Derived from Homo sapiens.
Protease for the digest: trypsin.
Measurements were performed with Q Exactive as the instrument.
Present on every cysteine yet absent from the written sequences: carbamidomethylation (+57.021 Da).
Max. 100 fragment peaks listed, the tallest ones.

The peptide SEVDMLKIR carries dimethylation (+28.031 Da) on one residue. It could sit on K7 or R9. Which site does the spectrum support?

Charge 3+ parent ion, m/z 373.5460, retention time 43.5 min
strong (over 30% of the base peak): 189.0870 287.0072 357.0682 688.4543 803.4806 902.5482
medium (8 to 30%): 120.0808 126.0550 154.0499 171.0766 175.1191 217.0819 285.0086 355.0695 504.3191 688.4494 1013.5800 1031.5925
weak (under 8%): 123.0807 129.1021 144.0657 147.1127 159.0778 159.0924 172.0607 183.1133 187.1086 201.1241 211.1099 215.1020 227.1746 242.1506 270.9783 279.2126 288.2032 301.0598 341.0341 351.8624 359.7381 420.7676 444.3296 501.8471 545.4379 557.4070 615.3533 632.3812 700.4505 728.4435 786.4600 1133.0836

The site that agrees with y(1) at 175.1191 and y(2) at 288.2032 is K7 and not R9. K7 bears the modification, and the peptide is SEVDMLK(me2)IR.

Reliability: fairly high, 90%
Marked peaks: 175.1191 (y(1)); 288.2032 (y(2)); 444.3296 (y(3)); 279.2126 (y(4)(2+)); 688.4543 (y(5)); 803.4806 (y(6)); 902.5482 (y(7)); 1031.5925 (y(8)); 217.0819 (b(2)); 786.4600 (y(6)-NH3); 1013.5800 (y(8)-H2O); 189.0870 (a(2)); 187.1086 (internal VD-CO); 215.1020 (internal VD)